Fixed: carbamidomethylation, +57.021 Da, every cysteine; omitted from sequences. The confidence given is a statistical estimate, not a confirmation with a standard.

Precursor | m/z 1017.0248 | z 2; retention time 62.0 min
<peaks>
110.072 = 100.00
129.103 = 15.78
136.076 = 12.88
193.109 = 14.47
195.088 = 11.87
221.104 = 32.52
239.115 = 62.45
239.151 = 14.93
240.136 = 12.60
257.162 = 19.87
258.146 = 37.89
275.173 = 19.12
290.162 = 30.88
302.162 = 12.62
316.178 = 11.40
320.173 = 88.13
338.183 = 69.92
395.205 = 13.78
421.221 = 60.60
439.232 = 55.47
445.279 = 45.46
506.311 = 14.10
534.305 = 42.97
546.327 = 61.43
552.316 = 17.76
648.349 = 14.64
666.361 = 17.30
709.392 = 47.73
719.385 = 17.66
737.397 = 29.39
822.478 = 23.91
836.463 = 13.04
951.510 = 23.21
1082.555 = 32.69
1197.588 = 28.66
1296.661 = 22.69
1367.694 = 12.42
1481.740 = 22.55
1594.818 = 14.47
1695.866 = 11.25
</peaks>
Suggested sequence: SLHTLNAVDMELYTGLQK
How sure: 0.99
Could also be: none
Modified residues: none | Molecular formula: C89H145N23O29S | Calculated monoisotopic mass: 2032.0299 Da | Error: +2.5 ppm | Explained intensity: 89% | Bonds covered: 13 of 17 | Protein: NT-3 growth factor receptor (NTRK3, Q16288) | Location: 90-107 | Stretches of unproven order: S1-H3, G15-L16, Q17-K18
Matched peaks: 110.072 [imm. H], 129.103 [y(1)-H2O], 136.076 [imm. Y], 221.104 [int(HT-H2O)], 239.115 [int(HT)], 257.162 [y(2)-H2O], 258.146 [y(2)-NH3], 275.173 [y(2)], 320.173 [b(3)-H2O], 338.183 [b(3)], 421.221 [b(4)-H2O], 439.232 [b(4)], 445.279 [y(4)], 534.305 [b(5)-H2O], 546.327 [y(5)], 552.316 [b(5)], 648.349 [b(6)-H2O], 666.361 [b(6)], 709.392 [y(6)], 719.385 [b(7)-H2O], 737.397 [b(7)], 822.478 [y(7)], 836.463 [b(8)], 951.510 [y(8)], 1082.555 [y(9)], 1197.588 [y(10)], 1296.661 [y(11)], 1367.694 [y(12)], 1481.740 [y(13)], 1594.818 [y(14)], 1695.866 [y(15)]

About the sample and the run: The sample material stems from Homo sapiens. Proteolytic enzyme: trypsin. MS/MS fragmentation: HCD.